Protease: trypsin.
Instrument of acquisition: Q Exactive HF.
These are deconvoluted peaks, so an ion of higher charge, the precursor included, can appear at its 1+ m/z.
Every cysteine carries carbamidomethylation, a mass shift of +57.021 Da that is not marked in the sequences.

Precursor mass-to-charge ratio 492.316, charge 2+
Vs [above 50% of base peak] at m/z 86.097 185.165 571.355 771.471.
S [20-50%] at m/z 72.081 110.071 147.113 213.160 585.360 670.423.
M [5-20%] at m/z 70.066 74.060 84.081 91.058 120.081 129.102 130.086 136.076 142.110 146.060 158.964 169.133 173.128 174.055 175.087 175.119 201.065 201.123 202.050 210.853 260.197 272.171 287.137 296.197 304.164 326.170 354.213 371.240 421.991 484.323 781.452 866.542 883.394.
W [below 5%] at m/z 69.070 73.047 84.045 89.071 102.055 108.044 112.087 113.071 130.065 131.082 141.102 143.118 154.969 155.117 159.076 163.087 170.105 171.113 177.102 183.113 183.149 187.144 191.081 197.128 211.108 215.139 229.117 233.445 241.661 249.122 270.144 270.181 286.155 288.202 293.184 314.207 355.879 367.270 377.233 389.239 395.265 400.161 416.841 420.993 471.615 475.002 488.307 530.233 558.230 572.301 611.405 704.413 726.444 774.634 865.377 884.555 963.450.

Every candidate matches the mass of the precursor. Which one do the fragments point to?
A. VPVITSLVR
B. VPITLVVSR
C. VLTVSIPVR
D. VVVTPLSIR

Choose C, VLTVSIPVR.

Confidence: very strong
Explained peaks: 175.119: y1, 371.240: y3, 484.323: y4, 571.355: y5, 670.423: y6, 771.471: y7, 884.555: y8, 213.160: b2, 314.207: b3, 354.213: y3-NH3, 377.233: y7-H2O++, 866.542: y8-H2O, 296.197: b3-H2O, 395.265: b4-H2O, 185.165: a2, 169.133: int. PV-CO, 173.128: int. TV-CO, 183.113: int. TV-H2O, 187.144: int. LT-CO, 197.128: int. PV, 201.123: int. TV, 215.139: int. LT, 70.066: imm P, 72.081: imm V, 74.060: imm T, 86.097: imm L/I, 112.087: imm R-NH3